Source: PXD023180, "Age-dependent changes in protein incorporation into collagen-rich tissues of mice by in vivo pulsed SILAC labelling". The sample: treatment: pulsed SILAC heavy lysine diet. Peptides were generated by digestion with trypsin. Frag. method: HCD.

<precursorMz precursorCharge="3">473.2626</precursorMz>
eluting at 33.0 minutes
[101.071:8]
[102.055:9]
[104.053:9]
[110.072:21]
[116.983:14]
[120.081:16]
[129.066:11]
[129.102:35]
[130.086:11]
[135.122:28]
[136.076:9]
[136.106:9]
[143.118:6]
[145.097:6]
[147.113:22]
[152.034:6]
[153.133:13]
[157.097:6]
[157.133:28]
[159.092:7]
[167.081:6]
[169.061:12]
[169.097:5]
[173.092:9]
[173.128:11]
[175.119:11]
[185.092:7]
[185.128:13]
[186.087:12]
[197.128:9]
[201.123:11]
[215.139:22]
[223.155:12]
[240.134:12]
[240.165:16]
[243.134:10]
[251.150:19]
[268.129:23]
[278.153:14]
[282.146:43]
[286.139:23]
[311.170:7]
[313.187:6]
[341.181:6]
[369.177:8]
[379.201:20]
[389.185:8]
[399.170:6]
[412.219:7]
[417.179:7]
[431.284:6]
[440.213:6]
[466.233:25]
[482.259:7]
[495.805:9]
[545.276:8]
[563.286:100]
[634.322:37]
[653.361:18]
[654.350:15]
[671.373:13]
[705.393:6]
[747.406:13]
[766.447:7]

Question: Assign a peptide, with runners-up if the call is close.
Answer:
1. QKEITALAPSTMK - 0.99

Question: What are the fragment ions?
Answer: 147.113 y1 +K | 278.153 y2 +M | 379.201 y3 +T | 466.233 y4 +S | 563.286 y5 +P | 282.146 y5++ | 634.322 y6 +A | 747.406 y7 +L | 671.373 b6 | 129.102 y1-H2O | 130.086 y1-NH3 | 545.276 y5-H2O | 240.134 b2-NH3 | 120.081 b2-H2O++ | 369.177 b3-NH3 | 185.092 b3-NH3++ | 482.259 b4-NH3 | 653.361 b6-H2O | 654.350 b6-NH3 | 766.447 b7-H2O | 101.071 a1 | 145.097 TA-CO internal | 157.133 AL-CO internal | 169.097 AP internal | 173.092 TA internal | 185.128 AL internal | 197.128 IT-H2O internal | 215.139 IT internal | 243.134 EI internal | 268.129 PST-H2O internal | 286.139 PST internal | 417.179 PSTM internal | 102.055 E immonium | 104.053 M immonium

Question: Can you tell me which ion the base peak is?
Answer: You are looking at y5 at m/z 563.286, which corresponds to the last 5 residues (PSTMK), charge 1+.